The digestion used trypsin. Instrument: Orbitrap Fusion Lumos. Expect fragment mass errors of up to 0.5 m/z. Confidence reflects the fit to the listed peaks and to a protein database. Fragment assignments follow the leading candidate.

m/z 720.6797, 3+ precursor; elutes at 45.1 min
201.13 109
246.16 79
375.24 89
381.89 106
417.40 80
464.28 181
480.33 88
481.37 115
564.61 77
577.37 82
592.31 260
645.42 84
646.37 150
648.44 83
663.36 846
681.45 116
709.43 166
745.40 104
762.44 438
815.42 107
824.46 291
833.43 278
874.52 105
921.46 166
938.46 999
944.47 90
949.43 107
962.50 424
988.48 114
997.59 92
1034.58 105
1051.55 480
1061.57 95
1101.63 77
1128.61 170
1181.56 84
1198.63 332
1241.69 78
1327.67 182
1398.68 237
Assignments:
- 938.46: y8
- 663.36: b6
- 1051.55: y9
- 762.44: b7
- 962.50: b9
- 1198.63: y10
- 824.46: y7
- 833.43: b8
- 592.31: b5
- 1398.68: y12
- 1327.67: y11
- 464.28: b4
- 709.43: y6
- 921.46: y8-NH3
- 646.37: b6-NH3
- 815.42: b8-H2O
- 381.89: b7++
- 745.40: b7-NH3
- 944.47: b9-H2O
- 375.24: b3-H2O
- 480.33: y4
- 1181.56: y10-NH3
- 645.42: b6-H2O
- 577.37: y5-H2O
- 417.40: b8++
Proposed sequence: (+57.02)-STFAQAVAEFLNDNDYAVK [leaning, 75%]